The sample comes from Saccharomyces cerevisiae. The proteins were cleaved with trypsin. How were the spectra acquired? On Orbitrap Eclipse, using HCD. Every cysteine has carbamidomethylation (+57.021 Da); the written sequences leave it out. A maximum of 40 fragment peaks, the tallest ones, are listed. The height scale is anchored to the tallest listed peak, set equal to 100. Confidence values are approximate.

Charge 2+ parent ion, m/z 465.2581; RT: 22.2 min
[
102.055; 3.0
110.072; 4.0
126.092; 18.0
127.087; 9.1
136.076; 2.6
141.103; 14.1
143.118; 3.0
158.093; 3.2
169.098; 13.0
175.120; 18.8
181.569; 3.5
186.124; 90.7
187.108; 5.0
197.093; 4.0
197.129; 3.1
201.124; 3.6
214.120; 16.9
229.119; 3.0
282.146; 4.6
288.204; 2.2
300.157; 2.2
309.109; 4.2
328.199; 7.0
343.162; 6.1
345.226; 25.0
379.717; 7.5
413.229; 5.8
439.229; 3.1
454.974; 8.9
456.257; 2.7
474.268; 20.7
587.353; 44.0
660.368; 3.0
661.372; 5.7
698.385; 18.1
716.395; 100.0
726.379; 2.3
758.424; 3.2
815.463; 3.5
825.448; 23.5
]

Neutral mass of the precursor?
It comes to 928.502 Da, via (m/z − 1.00728) × 2.

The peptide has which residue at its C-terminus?
Arginine, i.e. R.

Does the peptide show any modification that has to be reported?
Yes; acetylation on K6.

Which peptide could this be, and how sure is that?
NVEIEK[+42.0106]R, probability 99%

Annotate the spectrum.
y1 (175.12) | y2 (345.23) | y3 (474.27) | y4 (587.35) | y5 (716.40) | y6 (815.46) | b2 (214.12) | b3 (343.16) | y1-NH3 (158.09) | y2-NH3 (328.20) | y5-H2O (698.39) | b2-NH3 (197.09) | a2 (186.12) | parent-H2O++ (456.26) | int. VE-CO (201.12) | int. VE (229.12) | int. EK[+42.0106]-H2O (282.15) | int. EK[+42.0106] (300.16) | imm E (102.06) | imm K(ac)-NH3 (126.09) | imm K(ac) (143.12)

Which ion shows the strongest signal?
At m/z 716.395: y5, corresponding to the last 5 residues (EIEKR), charge 1+.

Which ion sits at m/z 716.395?
Identity of m/z 716.395: y5 - the last 5 residues (EIEKR), charge 1+.

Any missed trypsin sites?
No site was missed.

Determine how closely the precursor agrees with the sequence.
Using the theoretical m/z of 465.2562, one obtains an error of +4.1 ppm.